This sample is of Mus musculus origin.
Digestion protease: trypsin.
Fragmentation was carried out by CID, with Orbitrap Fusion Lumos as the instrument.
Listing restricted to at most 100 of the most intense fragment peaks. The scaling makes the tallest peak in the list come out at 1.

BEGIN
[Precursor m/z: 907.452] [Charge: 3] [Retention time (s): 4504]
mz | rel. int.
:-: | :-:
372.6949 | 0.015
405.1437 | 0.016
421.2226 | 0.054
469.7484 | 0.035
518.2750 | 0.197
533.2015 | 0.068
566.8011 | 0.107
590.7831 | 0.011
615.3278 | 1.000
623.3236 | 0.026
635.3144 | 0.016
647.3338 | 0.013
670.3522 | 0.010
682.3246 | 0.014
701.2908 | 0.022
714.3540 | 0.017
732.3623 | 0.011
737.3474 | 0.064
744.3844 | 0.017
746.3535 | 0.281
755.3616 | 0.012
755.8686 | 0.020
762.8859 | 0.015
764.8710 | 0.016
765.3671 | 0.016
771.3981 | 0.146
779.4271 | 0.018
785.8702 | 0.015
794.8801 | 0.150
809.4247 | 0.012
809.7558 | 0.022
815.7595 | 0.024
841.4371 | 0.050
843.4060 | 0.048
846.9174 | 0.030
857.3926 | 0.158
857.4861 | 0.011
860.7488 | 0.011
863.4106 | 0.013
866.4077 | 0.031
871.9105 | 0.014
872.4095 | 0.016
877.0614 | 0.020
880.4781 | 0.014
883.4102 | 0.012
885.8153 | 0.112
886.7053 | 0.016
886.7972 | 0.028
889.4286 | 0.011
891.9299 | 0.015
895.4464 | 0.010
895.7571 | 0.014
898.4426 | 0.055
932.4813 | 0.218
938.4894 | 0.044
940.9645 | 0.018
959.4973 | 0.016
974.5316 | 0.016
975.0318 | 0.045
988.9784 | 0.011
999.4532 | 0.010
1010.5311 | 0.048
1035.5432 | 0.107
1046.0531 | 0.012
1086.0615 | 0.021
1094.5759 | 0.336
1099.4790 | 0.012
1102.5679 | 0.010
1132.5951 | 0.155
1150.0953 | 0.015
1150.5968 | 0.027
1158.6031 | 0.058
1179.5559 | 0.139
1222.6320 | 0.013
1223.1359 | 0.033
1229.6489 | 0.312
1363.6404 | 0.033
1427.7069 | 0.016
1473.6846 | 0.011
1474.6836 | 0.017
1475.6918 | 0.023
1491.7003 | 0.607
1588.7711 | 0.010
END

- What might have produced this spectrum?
  M[Oxidation]EQQPARPPQPSQPPPPPPPMPFR
Probability correct: 99%
Other contenders: nothing close

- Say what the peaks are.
  372.6949 y6++, 405.1437 b3+, 421.2226 y7++, 469.7484 y8++, 518.2750 y9++, 533.2015 b4+, 566.8011 y10++, 615.3278 y11++, 635.3144 internal PPQPSQ, 647.3338 y5+, 682.3246 b12++, 701.2908 b6+, 714.3540 y13-NH3++, 737.3474 b13-H2O++, 744.3844 y6+, 746.3535 b13++, 762.8859 y14-NH3++, 771.3981 y14++, 785.8702 b14-H2O++, 794.8801 b14++, 841.4371 y7+, 843.4060 b15++, 857.3926 b7+, 883.4102 b16-NH3++, 891.9299 b16++, 932.4813 y17++, 938.4894 y8+, 988.9784 b18++, 1010.5311 y18++, 1035.5432 y9+, 1046.0531 y19++, 1086.0615 y20-NH3++, 1094.5759 y20++, 1132.5951 y10+, 1150.0953 y21-NH3++, 1150.5968 y21-NH3++ iso1, 1158.6031 y21++, 1179.5559 b10+, 1222.6320 y22++, 1223.1359 y22++ iso1, 1229.6489 y11+, 1363.6404 b12+, 1427.7069 y13-NH3+, 1473.6846 b13-H2O+, 1474.6836 b13-NH3+, 1475.6918 b13-NH3+ iso1, 1491.7003 b13+